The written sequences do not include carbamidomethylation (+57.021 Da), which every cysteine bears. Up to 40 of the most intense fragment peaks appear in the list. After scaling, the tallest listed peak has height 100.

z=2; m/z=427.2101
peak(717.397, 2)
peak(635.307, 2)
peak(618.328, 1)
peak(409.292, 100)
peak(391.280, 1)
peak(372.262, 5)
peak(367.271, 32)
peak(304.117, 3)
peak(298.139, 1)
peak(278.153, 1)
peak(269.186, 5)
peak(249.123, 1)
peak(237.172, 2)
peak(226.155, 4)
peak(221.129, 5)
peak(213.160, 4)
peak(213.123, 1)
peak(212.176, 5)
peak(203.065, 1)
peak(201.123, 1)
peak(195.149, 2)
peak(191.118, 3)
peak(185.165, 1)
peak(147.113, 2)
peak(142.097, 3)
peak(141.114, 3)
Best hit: AFLEDMK 0.90
Monoisotopic mass: 852.4051 Da; Share of listed intensity explained: 4%; Backbone bonds with an ion: 3 of 6; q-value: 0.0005; Source protein: THUMP domain-containing protein 1 (THUMPD1, Q24K03); Location: 171-177; Organism: Bos taurus; Residues whose order the peaks leave open: A1-F2, L3-D5
Interpreted peaks:
m/z 147.113: y1
m/z 191.118: a2
m/z 278.153: y2
m/z 635.307: y5

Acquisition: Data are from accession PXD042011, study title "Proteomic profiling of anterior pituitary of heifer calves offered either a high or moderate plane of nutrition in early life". This sample is of Bos taurus origin. Sample conditions: material: anterior pituitary; time: 21 weeks of age. The digestion used trypsin. Precursors were fragmented using HCD; instrument: Q Exactive HF.